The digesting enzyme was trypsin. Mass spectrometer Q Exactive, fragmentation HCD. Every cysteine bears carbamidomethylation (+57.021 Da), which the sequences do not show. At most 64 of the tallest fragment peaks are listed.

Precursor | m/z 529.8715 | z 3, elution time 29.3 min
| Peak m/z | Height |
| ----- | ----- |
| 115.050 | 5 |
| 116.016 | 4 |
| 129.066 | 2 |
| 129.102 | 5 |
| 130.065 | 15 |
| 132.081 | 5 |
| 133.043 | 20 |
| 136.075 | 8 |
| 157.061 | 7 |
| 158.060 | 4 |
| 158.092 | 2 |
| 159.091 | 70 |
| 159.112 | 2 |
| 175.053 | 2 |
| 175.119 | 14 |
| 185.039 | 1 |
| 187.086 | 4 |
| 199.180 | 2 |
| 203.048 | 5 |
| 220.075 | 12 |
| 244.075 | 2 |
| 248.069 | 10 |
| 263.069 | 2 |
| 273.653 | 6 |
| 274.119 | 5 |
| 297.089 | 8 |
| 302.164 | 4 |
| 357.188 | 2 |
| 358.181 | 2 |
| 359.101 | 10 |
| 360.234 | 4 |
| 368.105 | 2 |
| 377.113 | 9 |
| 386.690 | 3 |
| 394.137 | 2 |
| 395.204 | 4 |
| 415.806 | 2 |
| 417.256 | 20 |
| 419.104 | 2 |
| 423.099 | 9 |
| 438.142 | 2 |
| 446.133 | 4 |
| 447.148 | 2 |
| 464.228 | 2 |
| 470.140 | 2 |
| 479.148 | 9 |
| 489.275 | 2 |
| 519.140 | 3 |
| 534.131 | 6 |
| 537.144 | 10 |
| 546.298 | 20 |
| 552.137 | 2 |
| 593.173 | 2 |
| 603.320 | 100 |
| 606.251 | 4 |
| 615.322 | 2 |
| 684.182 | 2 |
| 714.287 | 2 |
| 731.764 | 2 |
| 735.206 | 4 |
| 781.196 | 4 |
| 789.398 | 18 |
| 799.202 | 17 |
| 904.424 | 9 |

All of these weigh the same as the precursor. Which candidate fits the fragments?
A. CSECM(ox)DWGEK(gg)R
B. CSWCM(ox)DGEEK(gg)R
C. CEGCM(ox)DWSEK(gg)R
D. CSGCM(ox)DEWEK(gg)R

It's A: CSECM(ox)DWGEK(gg)R. Compare the matched b and y ions: 16 for A, 6 for B, 5 for C and 6 for D.

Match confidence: 0.99
Marked peaks: 175.119: y(1)+; 417.256: y(2)+; 546.298: y(3)+; 273.653: y(3)++; 603.320: y(4)+; 302.164: y(4)++; 789.398: y(5)+; 395.204: y(5)++; 904.424: y(6)+; 606.251: y(8)++; 714.287: y(10)++; 248.069: b(2)+; 377.113: b(3)+; 537.144: b(4)+; 684.182: b(5)+; 799.202: b(6)+; 158.092: y(1)-NH3+; 386.690: y(5)-NH3++; 359.101: b(3)-H2O+; 519.140: b(4)-H2O+; 735.206: b(6)-CH4SO+; 781.196: b(6)-H2O+; 133.043: a(1)+; 220.075: a(2)+; 263.069: int M(ox)D; 423.099: int CM(ox)D; 159.091: imm W